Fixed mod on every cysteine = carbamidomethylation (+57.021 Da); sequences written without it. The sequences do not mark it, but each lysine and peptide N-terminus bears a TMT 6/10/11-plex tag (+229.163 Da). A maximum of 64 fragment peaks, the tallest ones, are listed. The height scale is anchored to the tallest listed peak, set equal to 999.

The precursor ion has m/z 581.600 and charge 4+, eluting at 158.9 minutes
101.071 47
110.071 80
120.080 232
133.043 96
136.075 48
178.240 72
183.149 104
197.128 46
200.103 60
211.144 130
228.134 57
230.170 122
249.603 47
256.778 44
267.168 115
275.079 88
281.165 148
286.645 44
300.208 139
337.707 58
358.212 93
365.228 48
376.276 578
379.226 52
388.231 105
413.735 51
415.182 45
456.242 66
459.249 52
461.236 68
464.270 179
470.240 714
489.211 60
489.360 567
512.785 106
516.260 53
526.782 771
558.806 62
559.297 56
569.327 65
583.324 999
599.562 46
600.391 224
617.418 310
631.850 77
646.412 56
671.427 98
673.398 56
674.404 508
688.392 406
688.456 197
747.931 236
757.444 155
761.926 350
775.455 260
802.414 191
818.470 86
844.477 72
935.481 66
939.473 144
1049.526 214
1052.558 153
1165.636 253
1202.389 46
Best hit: DNTIEHLLPLFLAQLK
Estimated confidence: 0.99
PTMs: only the fixed ones; Monoisotopic mass: 2322.3717 Da; Share of listed intensity explained: 65%; Cleavages seen: 11 of 15; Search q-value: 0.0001; Protein: Protein phosphatase 2 scaffold subunit Aalpha (PPP2R1A, A0ABI8AHM3); Order not shown by the fragments: D1-E5
Peak identities: imm. Q 101.07; imm. H 110.07; imm. F 120.08; internal-LP-CO 183.15; internal-AQ 200.10; internal-LP 211.14; tag ion 230.17; internal-PLF 358.21; y1 376.28; b6-H2O++ 461.24; b6++ 470.24; y2 489.36; b7++ 526.78; b8++ 583.32; y3-NH3 600.39; y3 617.42; b9++ 631.85; y4-NH3 671.43; b10++ 688.39; y4 688.46; b11++ 761.93; b5 802.41; b12++ 818.47; b6 939.47; b7 1052.56; b8 1165.64

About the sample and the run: The sample originates from Felis catus. Experimental condition: material: kidney medulla. Cleaved with trypsin. MS/MS acquired on Orbitrap Fusion Lumos.